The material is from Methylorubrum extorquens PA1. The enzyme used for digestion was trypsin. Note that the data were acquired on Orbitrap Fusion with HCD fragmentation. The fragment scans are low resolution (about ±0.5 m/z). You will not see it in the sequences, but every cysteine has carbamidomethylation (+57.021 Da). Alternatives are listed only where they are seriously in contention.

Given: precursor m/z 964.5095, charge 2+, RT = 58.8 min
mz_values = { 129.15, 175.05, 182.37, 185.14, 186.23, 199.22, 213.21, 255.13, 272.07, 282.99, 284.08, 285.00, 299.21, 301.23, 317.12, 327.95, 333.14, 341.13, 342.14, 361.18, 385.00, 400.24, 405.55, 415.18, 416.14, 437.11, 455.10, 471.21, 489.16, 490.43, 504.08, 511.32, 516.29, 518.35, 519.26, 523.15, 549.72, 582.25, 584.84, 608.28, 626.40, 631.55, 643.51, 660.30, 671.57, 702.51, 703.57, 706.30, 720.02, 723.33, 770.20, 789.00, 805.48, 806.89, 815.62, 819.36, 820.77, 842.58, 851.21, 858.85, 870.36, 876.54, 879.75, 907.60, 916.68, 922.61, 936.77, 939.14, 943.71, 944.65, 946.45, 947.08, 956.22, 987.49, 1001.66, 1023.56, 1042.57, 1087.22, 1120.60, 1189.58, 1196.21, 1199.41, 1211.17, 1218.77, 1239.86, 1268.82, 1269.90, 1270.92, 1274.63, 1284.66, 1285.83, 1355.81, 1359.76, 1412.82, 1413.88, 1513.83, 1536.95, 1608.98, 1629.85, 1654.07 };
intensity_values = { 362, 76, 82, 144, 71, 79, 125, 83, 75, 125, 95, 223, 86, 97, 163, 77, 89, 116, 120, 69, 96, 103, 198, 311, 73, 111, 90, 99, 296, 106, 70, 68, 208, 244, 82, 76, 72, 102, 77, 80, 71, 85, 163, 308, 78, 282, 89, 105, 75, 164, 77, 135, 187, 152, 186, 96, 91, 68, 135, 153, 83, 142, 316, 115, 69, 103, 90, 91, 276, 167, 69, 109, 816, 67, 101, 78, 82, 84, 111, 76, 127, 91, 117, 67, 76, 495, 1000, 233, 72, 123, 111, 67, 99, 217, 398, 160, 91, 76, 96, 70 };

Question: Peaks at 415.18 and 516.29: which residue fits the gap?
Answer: Observed 101.11, residue mass 101.05, matched to threonine (T).

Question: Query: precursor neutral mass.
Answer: (m/z − 1.00728) × 2 = 1927.004 Da.

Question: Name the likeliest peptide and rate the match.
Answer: GNKDTGSPEVQIAILTER
How sure: 99%

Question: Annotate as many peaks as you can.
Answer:
y11 1268.82
b4 415.18
b7 660.30
y6 702.51
y8 943.71
y4 518.35
y13 1412.82
b5 516.29
y7 815.62
y8 iso1 944.65
y14 1513.83
y6 iso1 703.57
y5 631.55
y4 iso1 519.26
y9 1042.57
y1 175.05
b4 iso1 416.14
y12 1355.81

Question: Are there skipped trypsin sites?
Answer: 1; cleavage was missed after K3.

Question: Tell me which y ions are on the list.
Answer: y1, y4, y5, y6, y7, y8, y9, y11, y12, y13 and y14.